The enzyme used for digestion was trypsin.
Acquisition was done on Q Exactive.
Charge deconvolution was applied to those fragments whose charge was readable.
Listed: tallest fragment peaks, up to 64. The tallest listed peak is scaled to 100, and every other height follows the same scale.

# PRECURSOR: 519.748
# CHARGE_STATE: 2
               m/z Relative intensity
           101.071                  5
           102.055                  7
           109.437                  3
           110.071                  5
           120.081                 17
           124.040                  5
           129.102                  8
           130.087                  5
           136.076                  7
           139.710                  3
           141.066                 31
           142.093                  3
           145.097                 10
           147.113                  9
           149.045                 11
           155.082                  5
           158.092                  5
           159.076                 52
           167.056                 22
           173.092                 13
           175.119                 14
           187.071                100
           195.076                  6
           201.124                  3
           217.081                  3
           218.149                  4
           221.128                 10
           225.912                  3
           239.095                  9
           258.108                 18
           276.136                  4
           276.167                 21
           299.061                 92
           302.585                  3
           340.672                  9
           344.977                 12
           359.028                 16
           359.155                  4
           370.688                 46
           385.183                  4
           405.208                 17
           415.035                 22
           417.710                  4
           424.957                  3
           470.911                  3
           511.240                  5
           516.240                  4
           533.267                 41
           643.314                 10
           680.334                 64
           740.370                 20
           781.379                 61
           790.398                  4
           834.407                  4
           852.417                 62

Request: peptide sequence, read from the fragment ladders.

The 2+ precursor at m/z 519.748 corresponds to a neutral mass of 1037.481 Da.

The y series is read from the C-terminus and starts from water plus a proton (19.018):
y1 175.119: +156.101 = R
y2 276.167: +101.048 = T
y3 405.208: +129.041 = E
y4 533.267: +128.059 = Q
y5 680.334: +147.067 = F
y6 781.379: +101.045 = T
y7 852.417: +71.038 = A
From the final y ion to the whole peptide (MH+): 186.07 = a mass that would fit W, or A + D, or E + G

The b ladder begins at 1.007 (a proton) and is read from the N-terminus:
b? 187.071: +186.064 = a mass that would fit W, or A + D, or E + G
b? 258.108: +71.037 = A
b? 359.155: +101.047 = T

So far the sequence reads [186.064 Da]ATFQETR, with masses in place of the unread parts.

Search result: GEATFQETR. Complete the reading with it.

186.064 = GE (calculated 186.064)
Whole peptide: calculated 1037.478 Da, measured 1037.481.

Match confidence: almost certain
Ions assigned: 101.07 is imm(Q) | 102.06 is imm(E) | 120.08 is imm(F) | 145.10 is AT-CO internal | 155.08 is AT-H2O internal | 158.09 is y(1)-NH3 | 159.08 is a(2) | 173.09 is AT internal | 175.12 is y(1) | 187.07 is b(2) | 258.11 is b(3) | 276.14 is FQ internal | 276.17 is y(2) | 340.67 is y(5)++ | 359.16 is b(4) | 405.21 is y(3) | 417.71 is y(7)-H2O++ | 516.24 is y(4)-NH3 | 533.27 is y(4) | 680.33 is y(5) | 781.38 is y(6) | 834.41 is y(7)-H2O | 852.42 is y(7)